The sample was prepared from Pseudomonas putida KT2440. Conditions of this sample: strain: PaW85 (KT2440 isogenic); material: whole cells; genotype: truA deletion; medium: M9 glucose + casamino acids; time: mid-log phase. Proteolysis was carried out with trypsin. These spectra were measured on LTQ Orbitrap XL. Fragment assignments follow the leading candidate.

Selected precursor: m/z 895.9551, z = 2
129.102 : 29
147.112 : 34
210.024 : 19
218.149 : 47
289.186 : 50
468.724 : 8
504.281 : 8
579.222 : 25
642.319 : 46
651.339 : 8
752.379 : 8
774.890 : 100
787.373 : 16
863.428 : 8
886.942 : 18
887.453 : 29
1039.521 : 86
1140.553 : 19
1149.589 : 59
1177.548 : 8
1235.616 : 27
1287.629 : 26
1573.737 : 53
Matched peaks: 147.112 (y1); 218.149 (y2); 289.186 (y3); 504.281 (y5); 651.339 (y6); 1149.589 (y11); 774.890 (y14++); 642.319 (b5); 1039.521 (b9); 1140.553 (b10); 1287.629 (b11); 1573.737 (b14); 787.373 (b14++); 129.102 (y1-H2O); 886.942 (parent-H2O++); 887.453 (parent-NH3++)
Possible sequences: {"LEQRDPSNVTFSQAAK": "99%"}
Elemental formula: C76H123N23O27
Intensity explained: 86%
Bonds covered: 8 of 15
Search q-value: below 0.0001
Protein's organism: Pseudomonas putida
Neutral mass: 1789.896 Da